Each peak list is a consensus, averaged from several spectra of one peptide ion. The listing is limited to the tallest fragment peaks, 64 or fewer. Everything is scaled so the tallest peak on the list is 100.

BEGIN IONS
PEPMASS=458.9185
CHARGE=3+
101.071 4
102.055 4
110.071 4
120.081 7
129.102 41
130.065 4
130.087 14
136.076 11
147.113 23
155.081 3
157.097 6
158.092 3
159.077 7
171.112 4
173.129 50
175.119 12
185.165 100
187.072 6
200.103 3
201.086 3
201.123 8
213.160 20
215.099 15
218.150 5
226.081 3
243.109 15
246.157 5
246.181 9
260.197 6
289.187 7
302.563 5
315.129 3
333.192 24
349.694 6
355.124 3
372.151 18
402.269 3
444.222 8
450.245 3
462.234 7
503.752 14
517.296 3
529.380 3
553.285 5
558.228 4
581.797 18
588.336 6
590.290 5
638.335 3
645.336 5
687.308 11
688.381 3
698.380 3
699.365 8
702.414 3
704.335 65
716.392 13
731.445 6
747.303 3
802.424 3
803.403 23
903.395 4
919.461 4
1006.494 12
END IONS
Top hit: VIGVSGC(cam)KDAQLK [0.99]
Chemical formula: C58H103N17O19S | Theoretical neutral mass: 1373.7337 Da | Matched intensity: 38% | Residues the ladder does not order: G6-C7, K8-Q11
Fragment assignments: imm(Q) = 101.071 | y1-H2O = 129.102 | y1-NH3 = 130.087 | y1 = 147.113 | a2 = 185.165 | b2 = 213.160 | y2 = 260.197 | DAQ internal = 315.129 | y9++ = 503.752 | y10++ = 553.285 | y11++ = 581.797 | y12++ = 638.335 | y6 = 702.414 | y8 = 919.461 | y9 = 1006.494

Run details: The material is from Escherichia coli. Fragmented using HCD.